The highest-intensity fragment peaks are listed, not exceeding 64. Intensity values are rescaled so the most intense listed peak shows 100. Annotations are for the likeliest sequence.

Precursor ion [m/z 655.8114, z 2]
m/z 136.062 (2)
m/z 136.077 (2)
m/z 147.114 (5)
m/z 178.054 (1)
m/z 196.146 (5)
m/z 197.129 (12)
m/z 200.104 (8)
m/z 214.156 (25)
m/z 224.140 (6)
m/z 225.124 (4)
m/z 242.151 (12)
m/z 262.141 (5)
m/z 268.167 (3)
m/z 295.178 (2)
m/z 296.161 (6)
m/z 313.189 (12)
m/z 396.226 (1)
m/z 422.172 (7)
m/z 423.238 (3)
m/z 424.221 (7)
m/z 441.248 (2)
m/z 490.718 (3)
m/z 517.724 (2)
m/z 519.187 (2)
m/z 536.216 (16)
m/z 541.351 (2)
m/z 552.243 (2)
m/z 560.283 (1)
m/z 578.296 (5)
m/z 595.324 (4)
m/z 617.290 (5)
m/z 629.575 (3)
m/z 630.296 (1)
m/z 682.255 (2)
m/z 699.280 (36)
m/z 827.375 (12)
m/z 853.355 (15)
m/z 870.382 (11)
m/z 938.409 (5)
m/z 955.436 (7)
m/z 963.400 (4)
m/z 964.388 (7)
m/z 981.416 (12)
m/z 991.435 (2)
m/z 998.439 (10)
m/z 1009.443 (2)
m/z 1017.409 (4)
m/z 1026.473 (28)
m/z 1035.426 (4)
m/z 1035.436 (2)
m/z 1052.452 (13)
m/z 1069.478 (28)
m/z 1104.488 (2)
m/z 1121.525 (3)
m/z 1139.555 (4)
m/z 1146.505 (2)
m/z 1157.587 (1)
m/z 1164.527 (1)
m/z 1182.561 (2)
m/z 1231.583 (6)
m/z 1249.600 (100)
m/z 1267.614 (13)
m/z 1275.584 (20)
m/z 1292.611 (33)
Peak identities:
- y1 +K, 147.11
- y2 +D, 262.14
- y3 +C[Carbamidomethyl], 422.17
- y4 +N, 536.22
- y5 +Y, 699.28
- y6 +K[Carbamyl], 870.38
- y7 +Q, 998.44
- y8 +A, 1069.48
- y9 +L, 1182.56
- b2 +QL, 242.15
- b3 +A, 313.19
- b4 +Q, 441.25
- b9, 1164.53
- y4-NH3, 519.19
- y5-NH3, 682.26
- y6-NH3, 853.36
- y7-NH3, 981.42
- y7-H2O++, 490.72
- y8-NH3, 1052.45
- b2-H2O, 224.14
- b2-NH3, 225.12
- b3-H2O, 295.18
- b3-NH3, 296.16
- b4-H2O, 423.24
- b4-NH3, 424.22
- b5-NH3, 595.32
- b9-H2O, 1146.51
- a2, 214.16
- int AQ, 200.10
- imm. Y, 136.08
Proposed peptide: QLAQK[Carbamyl]YNC[Carbamidomethyl]DK (90%)
Modifications: carbamylation on K5 and carbamidomethylation on C8
Formula: C54H87N17O19S
Theoretical neutral mass: 1309.6085 Da
Precursor mass error: -0.2 ppm
Share of listed intensity explained: 46%
Bond coverage: 9 of 9
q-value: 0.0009
Precursor neutral mass: 1309.608 Da
Order not shown by the fragments: none

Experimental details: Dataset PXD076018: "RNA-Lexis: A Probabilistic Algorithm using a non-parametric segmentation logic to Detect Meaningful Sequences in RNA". Material from Homo sapiens was analysed. Cleavage enzyme: trypsin. Mass spectrometer: Orbitrap Exploris 480. Processing: isotope clusters collapsed and converted to charge 1; other peaks left as measured.